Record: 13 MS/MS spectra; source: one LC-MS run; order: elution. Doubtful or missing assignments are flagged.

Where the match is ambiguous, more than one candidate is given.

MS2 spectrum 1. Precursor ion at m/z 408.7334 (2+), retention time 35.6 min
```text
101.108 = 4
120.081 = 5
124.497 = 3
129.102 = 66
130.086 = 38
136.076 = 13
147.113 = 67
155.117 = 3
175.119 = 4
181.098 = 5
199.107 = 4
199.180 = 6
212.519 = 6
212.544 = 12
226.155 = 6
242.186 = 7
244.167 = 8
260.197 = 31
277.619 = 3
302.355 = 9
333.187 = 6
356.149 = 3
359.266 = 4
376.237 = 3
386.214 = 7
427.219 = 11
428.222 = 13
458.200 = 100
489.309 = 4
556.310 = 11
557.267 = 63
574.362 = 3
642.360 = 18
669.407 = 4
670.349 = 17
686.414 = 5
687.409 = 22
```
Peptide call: [Formyl]-RGTDVLK, likely, 70%; RGT[Formyl]DVLK, long shot, 10%
Measured neutral mass: 815.452 Da
Assignments for the leading candidate: 458.200 b4 | 147.113 y1 | 129.102 y1-H2O | 557.267 b5 | 130.086 y1-NH3 | 260.197 y2 | 642.360 a6 | 670.349 b6 | 242.186 y2-H2O | 359.266 y3 | 101.108 imm. K

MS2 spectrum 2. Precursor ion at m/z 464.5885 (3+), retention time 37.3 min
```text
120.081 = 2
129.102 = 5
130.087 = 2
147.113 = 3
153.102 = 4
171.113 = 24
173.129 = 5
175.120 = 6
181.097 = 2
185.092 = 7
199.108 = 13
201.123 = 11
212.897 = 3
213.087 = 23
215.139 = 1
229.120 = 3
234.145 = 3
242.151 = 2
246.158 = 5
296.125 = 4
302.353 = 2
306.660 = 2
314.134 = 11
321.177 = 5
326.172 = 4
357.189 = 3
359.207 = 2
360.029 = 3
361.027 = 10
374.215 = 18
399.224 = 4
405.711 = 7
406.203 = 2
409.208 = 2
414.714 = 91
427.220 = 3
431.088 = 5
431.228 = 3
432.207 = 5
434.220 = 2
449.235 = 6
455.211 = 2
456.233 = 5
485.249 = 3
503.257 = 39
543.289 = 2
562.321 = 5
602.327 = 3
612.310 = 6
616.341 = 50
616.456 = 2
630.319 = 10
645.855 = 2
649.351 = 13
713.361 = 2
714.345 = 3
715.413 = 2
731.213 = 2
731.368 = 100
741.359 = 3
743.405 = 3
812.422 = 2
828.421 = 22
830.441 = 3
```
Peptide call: TTRPSSLSIQSSK, very likely, 90%
Monoisotopic mass: 1390.7416 Da
Error: +1.5 ppm
Explained intensity: 16%
Cleavages seen: 10 of 12
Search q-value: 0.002
Species: Saccharomyces cerevisiae
Measured neutral mass: 1390.744 Da
Stretches of unproven order: T2-R3, P4-S5
Assignments: 649.351 y6 | 630.319 b6 | 185.092 b2-H2O | 612.310 b6-H2O | 449.235 y4 | 321.177 y3 | 129.102 y1-H2O | 562.321 y5 | 432.207 y4-NH3 | 147.113 y1 | 602.327 a6 | 743.405 b7 | 431.228 y4-H2O | 234.145 y2 | 830.441 b8 | 645.855 y12++ | 715.413 a7 | 130.087 y1-NH3 | 812.422 b8-H2O | 359.207 b3 | 306.660 b6-H2O++ | 543.289 b5

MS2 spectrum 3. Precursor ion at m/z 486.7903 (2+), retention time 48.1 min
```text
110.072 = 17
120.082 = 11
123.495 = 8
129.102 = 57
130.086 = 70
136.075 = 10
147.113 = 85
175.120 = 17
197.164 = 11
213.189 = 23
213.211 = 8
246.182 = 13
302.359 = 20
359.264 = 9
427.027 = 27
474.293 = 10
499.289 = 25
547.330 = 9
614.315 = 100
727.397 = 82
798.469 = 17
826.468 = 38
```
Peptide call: [Formyl]-QKTDLLVK, long shot, 30%; QKT[Formyl]DLLVK, long shot, 5%
Measured neutral mass: 971.566 Da
Assignments for the leading candidate: 614.315 b5 | 147.113 y1 | 727.397 b6 | 130.086 y1-NH3 | 129.102 y1-H2O | 826.468 b7 | 798.469 a7 | 246.182 y2 | 359.264 y3

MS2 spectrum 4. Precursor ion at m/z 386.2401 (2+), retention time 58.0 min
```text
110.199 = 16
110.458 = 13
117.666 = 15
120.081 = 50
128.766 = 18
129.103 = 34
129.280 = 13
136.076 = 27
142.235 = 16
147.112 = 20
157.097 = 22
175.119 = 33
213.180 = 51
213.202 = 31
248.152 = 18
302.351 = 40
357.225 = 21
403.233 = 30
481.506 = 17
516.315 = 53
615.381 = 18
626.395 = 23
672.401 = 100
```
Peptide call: VGVLLS[Formyl]R, very likely, 85%
Monoisotopic mass: 770.4650 Da
Error: +0.8 ppm
Explained intensity: 43%
Cleavages seen: 5 of 6
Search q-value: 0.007
Measured neutral mass: 770.466 Da
Stretches of unproven order: L5-S6
Assignments: 672.401 y6 | 516.315 y4 | 129.103 a2 | 175.119 y1 | 403.233 y3 | 157.097 b2 | 615.381 y5

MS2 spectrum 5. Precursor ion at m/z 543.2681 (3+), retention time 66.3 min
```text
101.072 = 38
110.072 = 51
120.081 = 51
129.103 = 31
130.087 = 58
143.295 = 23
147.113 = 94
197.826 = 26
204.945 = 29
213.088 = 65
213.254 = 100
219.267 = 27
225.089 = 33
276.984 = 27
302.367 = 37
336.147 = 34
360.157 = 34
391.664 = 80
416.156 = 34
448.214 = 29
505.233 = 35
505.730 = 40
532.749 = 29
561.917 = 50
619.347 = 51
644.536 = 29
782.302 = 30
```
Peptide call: [Formyl]-YSHTHQLNPDFIK, long shot, 25%; YS[Formyl]HTHQLNPDFIK, long shot, 10%
Measured neutral mass: 1626.782 Da
Assignments for the leading candidate: 147.113 y1 | 391.664 b6++ | 213.088 internal PD | 130.087 y1-NH3 | 120.081 imm. F | 619.347 y5 | 110.072 imm. H | 505.730 b8++ M+1 | 101.072 imm. Q | 505.233 b8++ | 360.157 internal PDF | 416.156 b3 | 129.103 y1-H2O | 448.214 b7++

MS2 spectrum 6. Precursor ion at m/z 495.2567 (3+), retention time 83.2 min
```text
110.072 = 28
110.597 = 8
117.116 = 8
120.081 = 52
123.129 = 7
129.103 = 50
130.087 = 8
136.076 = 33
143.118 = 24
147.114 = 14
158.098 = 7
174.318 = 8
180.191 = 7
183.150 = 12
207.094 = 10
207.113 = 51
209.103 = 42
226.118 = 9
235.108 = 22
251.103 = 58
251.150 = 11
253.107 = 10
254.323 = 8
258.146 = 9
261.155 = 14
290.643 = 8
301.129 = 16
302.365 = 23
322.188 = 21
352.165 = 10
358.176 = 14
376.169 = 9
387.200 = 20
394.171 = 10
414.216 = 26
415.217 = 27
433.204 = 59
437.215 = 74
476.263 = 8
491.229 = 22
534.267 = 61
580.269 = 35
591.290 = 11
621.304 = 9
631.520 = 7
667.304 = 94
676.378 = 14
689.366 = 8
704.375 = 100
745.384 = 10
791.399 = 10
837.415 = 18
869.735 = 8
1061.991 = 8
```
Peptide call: AHIDPLGISFGS[Formyl]NK, very likely, 90%
Monoisotopic mass: 1482.7467 Da
Error: +1.1 ppm
Explained intensity: 64%
Cleavages seen: 11 of 13
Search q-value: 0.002
Species: Saccharomyces cerevisiae
Measured neutral mass: 1482.748 Da
Stretches of unproven order: A1-H2, G11-S12
Assignments: 704.375 b7 | 667.304 y6 | 437.215 b4 | 534.267 b5 | 433.204 y4 | 120.081 imm. F | 207.113 internal SF-CO | 129.103 y1-H2O | 209.103 b2 | 580.269 y5 | 110.072 imm. H | 235.108 internal SF | 322.188 b3 | 837.415 y8 | 147.114 y1 | 676.378 a7 | 261.155 y2 | 358.176 y3-H2O | 251.150 internal HI | 258.146 internal GIS | 130.087 y1-NH3 | 290.643 y5++

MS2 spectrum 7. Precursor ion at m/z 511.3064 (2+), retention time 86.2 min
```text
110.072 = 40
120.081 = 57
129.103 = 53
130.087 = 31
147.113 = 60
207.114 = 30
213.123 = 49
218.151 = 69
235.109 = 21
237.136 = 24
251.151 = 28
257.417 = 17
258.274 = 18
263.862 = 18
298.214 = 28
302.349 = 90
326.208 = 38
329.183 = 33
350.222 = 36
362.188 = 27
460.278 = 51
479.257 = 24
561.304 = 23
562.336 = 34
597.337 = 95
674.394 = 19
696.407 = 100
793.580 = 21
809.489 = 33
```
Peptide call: [Formyl]-IALVHLEAK, very likely, 90%
Monoisotopic mass: 1020.5968 Da
Error: +1.4 ppm
Explained intensity: 69%
Cleavages seen: 6 of 8
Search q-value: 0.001
Species: Saccharomyces cerevisiae
Measured neutral mass: 1020.598 Da
Stretches of unproven order: I1-A2, L6-E7
Assignments: 696.407 y6 | 597.337 y5 | 218.151 y2 | 147.113 y1 | 129.103 y1-H2O | 460.278 y4 | 213.123 b2 | 110.072 imm. H | 326.208 b3 | 350.222 internal LVH | 562.336 b5 | 809.489 y7 | 329.183 y3-H2O | 130.087 y1-NH3 | 298.214 a3 | 251.151 internal HL | 237.136 internal VH

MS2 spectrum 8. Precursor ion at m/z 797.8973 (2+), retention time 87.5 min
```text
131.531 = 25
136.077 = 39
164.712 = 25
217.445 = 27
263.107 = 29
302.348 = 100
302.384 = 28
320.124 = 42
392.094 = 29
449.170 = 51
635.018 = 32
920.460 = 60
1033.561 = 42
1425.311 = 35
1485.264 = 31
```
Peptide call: [Formyl]-AYGELITNDKWTR, long shot, 35%
Measured neutral mass: 1593.780 Da
Assignments: 920.460 y7 | 449.170 b4 | 320.124 b3 | 1033.561 y8 | 136.077 imm. Y | 263.107 b2

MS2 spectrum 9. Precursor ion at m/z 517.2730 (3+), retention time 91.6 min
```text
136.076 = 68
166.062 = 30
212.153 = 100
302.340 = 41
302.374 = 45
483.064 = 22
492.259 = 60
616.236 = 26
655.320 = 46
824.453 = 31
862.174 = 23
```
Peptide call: [Formyl]-HIVNYASSLYNLK, toss-up, 40%
Measured neutral mass: 1548.797 Da
Assignments: 136.076 imm. Y | 492.259 b4 | 655.320 b5 | 824.453 y7 | 166.062 b1

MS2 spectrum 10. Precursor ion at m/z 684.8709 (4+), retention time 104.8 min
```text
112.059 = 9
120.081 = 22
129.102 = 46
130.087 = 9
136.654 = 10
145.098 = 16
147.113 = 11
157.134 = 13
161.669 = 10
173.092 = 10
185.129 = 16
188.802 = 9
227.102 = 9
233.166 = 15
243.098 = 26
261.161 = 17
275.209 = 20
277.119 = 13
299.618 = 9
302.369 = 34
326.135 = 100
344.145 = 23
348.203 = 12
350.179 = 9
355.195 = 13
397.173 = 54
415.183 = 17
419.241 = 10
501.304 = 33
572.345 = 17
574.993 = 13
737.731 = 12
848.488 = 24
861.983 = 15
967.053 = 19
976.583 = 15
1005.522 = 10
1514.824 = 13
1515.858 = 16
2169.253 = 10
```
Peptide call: [Formyl]-DVTAIFEPLHAPNVIDKYIAPEKK, toss-up, 40%
Measured neutral mass: 2735.454 Da
Assignments: 326.135 b3-H2O | 397.173 b4-H2O | 129.102 y1-H2O | 501.304 y4 | 243.098 b2 | 848.488 y7 | 344.145 b3 | 120.081 imm. F | 275.209 y2 | 967.053 y17++ | 261.161 internal IF | 572.345 y5 | 415.183 b4 | 145.098 internal TA-CO | 185.129 internal AI | 233.166 internal IF-CO | 976.583 y8 | 861.983 y15++ | 157.134 internal AI-CO | 574.993 y15+++ | 277.119 internal FE | 348.203 internal PLH | 147.113 y1 | 173.092 internal TA | 419.241 internal PLHA | 227.102 internal EP | 130.087 y1-NH3

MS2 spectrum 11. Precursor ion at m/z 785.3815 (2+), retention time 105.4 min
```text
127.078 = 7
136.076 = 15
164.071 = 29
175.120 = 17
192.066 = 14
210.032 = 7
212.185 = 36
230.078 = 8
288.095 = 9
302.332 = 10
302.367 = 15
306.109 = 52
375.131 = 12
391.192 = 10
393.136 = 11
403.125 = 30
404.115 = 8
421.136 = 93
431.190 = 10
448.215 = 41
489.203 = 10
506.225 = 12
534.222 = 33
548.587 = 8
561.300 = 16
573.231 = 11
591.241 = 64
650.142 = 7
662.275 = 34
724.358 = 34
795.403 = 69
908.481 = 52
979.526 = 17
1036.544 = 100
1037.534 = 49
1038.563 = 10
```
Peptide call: [Formyl]-YNDLGALAYLGSER, very likely, 90%
Monoisotopic mass: 1568.7471 Da
Error: +0.9 ppm
Explained intensity: 82%
Cleavages seen: 12 of 13
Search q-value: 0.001
Species: Saccharomyces cerevisiae
Measured neutral mass: 1568.748 Da
Stretches of unproven order: S12-E13
Assignments: 1036.544 y10 | 421.136 b3 | 795.403 y7 | 591.241 b5 | 306.109 b2 | 908.481 y8 | 448.215 y4 | 724.358 y6 | 662.275 b6 | 534.222 b4 | 403.125 b3-H2O | 164.071 a1 | 979.526 y9 | 175.120 y1 | 561.300 y5 | 136.076 imm. Y | 192.066 b1 | 506.225 a4 | 393.136 a3 | 573.231 b5-H2O | 391.192 y3 | 431.190 y4-NH3 | 288.095 b2-H2O | 404.115 b3-NH3 | 230.078 internal ND

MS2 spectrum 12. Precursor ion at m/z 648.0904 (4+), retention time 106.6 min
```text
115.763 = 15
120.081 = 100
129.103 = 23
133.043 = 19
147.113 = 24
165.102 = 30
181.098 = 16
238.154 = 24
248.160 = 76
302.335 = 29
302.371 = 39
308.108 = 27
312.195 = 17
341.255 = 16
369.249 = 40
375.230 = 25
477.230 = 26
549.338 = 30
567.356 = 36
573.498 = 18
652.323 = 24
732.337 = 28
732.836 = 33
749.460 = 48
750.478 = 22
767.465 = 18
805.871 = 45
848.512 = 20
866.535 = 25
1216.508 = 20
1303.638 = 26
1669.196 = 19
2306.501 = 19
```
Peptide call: [Formyl]-KVLPTLSVLFC[Carbamidomethyl]GEIDHFKNDTK, toss-up, 40%
Measured neutral mass: 2588.332 Da
Assignments: 120.081 imm. F | 248.160 y2 | 749.460 b7-H2O | 805.871 y13++ | 369.249 b3 | 567.356 b5 | 732.836 y12++ M+1 | 549.338 b5-H2O | 732.337 y12++ | 308.108 internal FC[Carbamidomethyl] | 477.230 y4 | 1303.638 y11 | 866.535 b8 | 375.230 b7-H2O++ | 238.154 b2-H2O | 652.323 y11++ | 147.113 y1 | 129.103 a1 | 848.512 b8-H2O | 133.043 imm. C(cam) | 767.465 b7 | 312.195 internal LPT | 341.255 a3

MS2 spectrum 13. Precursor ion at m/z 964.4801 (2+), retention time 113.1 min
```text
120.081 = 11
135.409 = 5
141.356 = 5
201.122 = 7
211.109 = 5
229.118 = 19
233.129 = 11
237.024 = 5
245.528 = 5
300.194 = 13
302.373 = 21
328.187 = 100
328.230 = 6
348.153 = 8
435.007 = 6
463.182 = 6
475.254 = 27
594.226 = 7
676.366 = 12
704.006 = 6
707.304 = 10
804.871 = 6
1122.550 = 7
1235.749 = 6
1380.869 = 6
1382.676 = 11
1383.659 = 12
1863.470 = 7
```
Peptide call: [Formyl]-SLVFAPYSDMIWLETK, toss-up, 40%
Measured neutral mass: 1926.946 Da
Assignments: 328.187 b3 | 475.254 b4 | 229.118 b2 | 300.194 a3 | 676.366 y5 | 1382.676 y11 | 120.081 imm. F | 707.304 internal PYSDMI | 348.153 internal PYS | 1122.550 y9 | 594.226 internal PYSDM | 201.122 a2 | 463.182 internal PYSD | 211.109 b2-H2O

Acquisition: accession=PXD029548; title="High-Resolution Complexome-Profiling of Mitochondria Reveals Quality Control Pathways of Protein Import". Organism: Saccharomyces cerevisiae. The sample: material: isolated mitochondria; extract: digitonin-solubilised protein complexes, blue native gel slice; fraction: gel slice 113. Digestion of the proteins employed trypsin. The measurements were made on Orbitrap Exploris 480.